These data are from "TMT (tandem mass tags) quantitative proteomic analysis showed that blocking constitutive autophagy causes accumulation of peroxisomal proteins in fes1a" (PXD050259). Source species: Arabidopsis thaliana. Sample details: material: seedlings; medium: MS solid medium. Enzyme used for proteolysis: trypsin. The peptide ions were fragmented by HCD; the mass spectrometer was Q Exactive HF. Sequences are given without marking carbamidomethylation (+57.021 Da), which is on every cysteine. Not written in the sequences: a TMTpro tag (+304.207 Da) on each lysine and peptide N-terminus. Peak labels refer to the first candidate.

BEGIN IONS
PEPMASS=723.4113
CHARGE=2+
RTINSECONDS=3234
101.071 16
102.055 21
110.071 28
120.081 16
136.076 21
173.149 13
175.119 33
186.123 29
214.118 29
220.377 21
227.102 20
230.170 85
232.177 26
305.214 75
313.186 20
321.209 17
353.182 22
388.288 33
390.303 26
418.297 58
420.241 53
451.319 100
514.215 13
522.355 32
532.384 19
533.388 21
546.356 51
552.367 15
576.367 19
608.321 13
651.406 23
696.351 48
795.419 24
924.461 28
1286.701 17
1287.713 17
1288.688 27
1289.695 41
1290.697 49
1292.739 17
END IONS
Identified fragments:
451.319	y(1)
522.355	y(2)
420.241	b(1)
696.351	b(3)
795.419	b(4)
924.461	b(5)
102.055	immonium E
120.081	immonium F
305.214	tag ion
Sequences that fit: {"DFEVEAK": "98%"}
PTMs: only the fixed ones
Calculated monoisotopic mass: 1444.8059 Da
Error: +1.5 ppm
Matched intensity: 32%
Neutral mass: 1444.808 Da